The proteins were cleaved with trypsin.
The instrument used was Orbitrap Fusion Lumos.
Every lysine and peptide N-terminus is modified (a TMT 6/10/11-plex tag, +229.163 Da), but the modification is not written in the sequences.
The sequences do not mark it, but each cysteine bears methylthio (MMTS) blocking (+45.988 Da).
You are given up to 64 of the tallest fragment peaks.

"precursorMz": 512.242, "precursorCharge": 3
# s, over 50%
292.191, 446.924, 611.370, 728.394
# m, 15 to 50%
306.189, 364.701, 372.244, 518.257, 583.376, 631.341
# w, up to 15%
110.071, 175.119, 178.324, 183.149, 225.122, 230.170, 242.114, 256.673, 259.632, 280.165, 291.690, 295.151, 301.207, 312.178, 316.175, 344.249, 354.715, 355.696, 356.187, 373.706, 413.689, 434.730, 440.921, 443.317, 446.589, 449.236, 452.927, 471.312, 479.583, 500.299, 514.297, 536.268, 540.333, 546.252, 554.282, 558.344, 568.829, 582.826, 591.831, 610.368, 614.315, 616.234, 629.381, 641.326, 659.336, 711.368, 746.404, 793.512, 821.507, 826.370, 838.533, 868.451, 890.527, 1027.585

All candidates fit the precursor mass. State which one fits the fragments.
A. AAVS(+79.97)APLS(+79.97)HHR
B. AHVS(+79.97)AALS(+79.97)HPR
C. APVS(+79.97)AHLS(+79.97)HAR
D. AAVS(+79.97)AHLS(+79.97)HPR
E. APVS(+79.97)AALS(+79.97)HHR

A, AAVS(+79.97)APLS(+79.97)HHR. Totals of matched b and y ions: 10 for A, 2 for B, 2 for C, 6 for D and 6 for E.

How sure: secure, 99%
Peaks accounted for:
- y1, 175.119
- y2, 312.178
- y3, 449.236
- y3^2, 225.122
- y4, 616.234
- y6, 826.370
- y6^2, 413.689
- b1, 301.207
- b2, 372.244
- b3, 471.312
- y2-NH3, 295.151
- y4-H3PO4, 518.257
- y4-H3PO4^2, 259.632
- y5-H3PO4, 631.341
- y5-H3PO4^2, 316.175
- y6-H3PO4, 728.394
- y6-H3PO4^2, 364.701
- b4-H3PO4, 540.333
- b5-H3PO4, 611.370
- b7-H3PO4, 821.507
- a2, 344.249
- a3, 443.317
- p-H3PO4^3, 479.583
- imm(H), 110.071
- tag ion, 230.170